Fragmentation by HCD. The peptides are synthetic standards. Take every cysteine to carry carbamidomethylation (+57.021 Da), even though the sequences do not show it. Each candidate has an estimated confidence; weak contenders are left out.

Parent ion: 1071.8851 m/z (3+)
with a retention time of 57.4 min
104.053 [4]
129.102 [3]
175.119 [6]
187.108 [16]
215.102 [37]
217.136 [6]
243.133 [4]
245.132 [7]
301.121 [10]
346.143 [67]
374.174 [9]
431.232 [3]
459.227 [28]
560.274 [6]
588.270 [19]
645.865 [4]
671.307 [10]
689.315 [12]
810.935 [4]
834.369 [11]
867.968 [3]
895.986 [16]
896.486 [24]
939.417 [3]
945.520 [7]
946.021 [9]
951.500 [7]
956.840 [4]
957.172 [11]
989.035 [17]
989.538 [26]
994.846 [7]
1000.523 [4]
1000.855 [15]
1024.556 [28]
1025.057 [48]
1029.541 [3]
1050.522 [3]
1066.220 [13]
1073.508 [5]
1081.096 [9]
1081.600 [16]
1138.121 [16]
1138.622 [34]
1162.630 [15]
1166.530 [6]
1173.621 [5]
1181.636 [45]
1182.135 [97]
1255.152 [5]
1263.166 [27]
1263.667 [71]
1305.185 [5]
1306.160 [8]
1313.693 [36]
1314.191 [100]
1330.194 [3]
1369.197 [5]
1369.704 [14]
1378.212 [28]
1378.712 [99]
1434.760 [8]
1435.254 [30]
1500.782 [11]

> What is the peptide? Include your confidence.
DVMLETYSNLASVGLCVAKPEMIFKLER [0.99]

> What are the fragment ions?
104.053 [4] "imm M"
129.102 [3] "unknown"
175.119 [6] "y1"
187.108 [16] "a2"
215.102 [37] "b2"
217.136 [6] "int(ML-CO)"
243.133 [4] "int(LE)"
245.132 [7] "int(ML)"
301.121 [10] "unknown"
346.143 [67] "b3"
374.174 [9] "int(MLE)"
431.232 [3] "a4"
459.227 [28] "b4"
560.274 [6] "a5"
588.270 [19] "b5"
645.865 [4] "y10^2"
671.307 [10] "b6-H2O"
689.315 [12] "b6"
810.935 [4] "y13^2"
834.369 [11] "b7-H2O"
867.968 [3] "unknown"
895.986 [16] "y15^2"
896.486 [24] "y15^2 M+1"
939.417 [3] "b8"
945.520 [7] "y16^2"
946.021 [9] "y16^2 M+1"
951.500 [7] "unknown"
956.840 [4] "y25^3"
957.172 [11] "y25^3 M+1"
989.035 [17] "y17^2"
989.538 [26] "y17^2 M+1"
994.846 [7] "unknown"
1000.523 [4] "y26^3"
1000.855 [15] "unknown"
1024.556 [28] "y18^2"
1025.057 [48] "y18^2 M+1"
1029.541 [3] "unknown"
1050.522 [3] "unknown"
1066.220 [13] "unknown"
1073.508 [5] "unknown"
1081.096 [9] "y19^2"
1081.600 [16] "y19^2 M+1"
1138.121 [16] "y20^2"
1138.622 [34] "y20^2 M+1"
1162.630 [15] "y9"
1166.530 [6] "b10"
1173.621 [5] "unknown"
1181.636 [45] "y21^2"
1182.135 [97] "y21^2 M+1"
1255.152 [5] "unknown"
1263.166 [27] "y22^2"
1263.667 [71] "y22^2 M+1"
1305.185 [5] "y23-NH3^2"
1306.160 [8] "unknown"
1313.693 [36] "y23^2"
1314.191 [100] "y23^2 M+1"
1330.194 [3] "unknown"
1369.197 [5] "y24-H2O^2"
1369.704 [14] "y24-NH3^2"
1378.212 [28] "y24^2"
1378.712 [99] "unknown"
1434.760 [8] "y25^2"
1435.254 [30] "unknown"
1500.782 [11] "unknown"